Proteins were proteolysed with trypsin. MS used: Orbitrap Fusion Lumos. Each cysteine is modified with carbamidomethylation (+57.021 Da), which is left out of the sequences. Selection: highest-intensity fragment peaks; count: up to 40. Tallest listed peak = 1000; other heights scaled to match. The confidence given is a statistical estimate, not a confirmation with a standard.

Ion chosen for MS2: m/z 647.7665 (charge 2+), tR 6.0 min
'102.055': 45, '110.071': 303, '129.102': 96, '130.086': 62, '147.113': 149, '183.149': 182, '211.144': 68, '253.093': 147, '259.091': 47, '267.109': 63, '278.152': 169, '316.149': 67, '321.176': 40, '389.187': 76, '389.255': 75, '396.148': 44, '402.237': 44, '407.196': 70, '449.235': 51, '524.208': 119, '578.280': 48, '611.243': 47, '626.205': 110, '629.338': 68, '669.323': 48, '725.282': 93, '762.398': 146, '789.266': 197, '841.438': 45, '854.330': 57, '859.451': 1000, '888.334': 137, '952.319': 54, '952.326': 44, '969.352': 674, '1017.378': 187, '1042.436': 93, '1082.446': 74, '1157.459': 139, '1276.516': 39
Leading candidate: HDEEDYVEMK
Certainty: 99%
PTMs: none
Monoisotopic mass: 1293.5183 Da
Bond coverage: 7 of 9
Observed mass: 1293.518 Da
Order taken from the database: E3-D5
Matched peaks: E immonium at 102.06; H immonium at 110.07; y1-H2O at 129.10; y1-NH3 at 130.09; y1 at 147.11; b2 at 253.09; y2 at 278.15; y3-H2O at 389.19; y3 at 407.20; b5 at 626.21; y5 at 669.32; b6 at 789.27; b7 at 888.33; b8 at 1017.38; y8 at 1042.44; y9 at 1157.46